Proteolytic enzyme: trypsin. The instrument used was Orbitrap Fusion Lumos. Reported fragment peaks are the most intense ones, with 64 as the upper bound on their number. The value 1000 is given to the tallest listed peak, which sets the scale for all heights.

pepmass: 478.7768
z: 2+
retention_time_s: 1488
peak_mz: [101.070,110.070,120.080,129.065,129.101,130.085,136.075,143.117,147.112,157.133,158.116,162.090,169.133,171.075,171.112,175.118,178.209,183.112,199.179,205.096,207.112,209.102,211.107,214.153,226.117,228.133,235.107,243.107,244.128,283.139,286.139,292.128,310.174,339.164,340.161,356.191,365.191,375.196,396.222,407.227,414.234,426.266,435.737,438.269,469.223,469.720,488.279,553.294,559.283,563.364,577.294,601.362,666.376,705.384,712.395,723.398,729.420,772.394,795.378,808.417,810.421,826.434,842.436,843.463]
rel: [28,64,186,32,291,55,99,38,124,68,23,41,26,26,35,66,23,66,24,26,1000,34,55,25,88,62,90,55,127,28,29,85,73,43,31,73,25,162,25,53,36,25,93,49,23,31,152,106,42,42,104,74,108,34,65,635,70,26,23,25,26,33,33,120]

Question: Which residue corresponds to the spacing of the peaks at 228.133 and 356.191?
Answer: The gap amounts to 128.058; the matching residue is glutamine (Q) at residue mass 128.059.

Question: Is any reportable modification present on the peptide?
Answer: None.

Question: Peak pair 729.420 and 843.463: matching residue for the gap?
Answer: The spacing comes out at 114.043. That corresponds to asparagine (N), residue mass 114.043.

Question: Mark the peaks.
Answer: immonium Q 101.070, y1-H2O 129.101, y1-NH3 130.085, y1 147.112, b2-NH3 211.107, b2 228.133, y2-NH3 244.128, b3-NH3 339.164, b3 356.191, y4 375.196, y5 488.279, y6 601.362, y7-NH3 712.395, y7 729.420, y8-NH3 826.434, y8 843.463

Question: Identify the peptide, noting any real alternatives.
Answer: INQLLGGNK
Reliability: near certain
Likely co-fragmented peptide: SFGLDKYK (2+, m/z 479.25): b2 235.107, b3 292.128, y2 310.174, y3 438.269, y4 553.294, y5 666.376, y6 723.398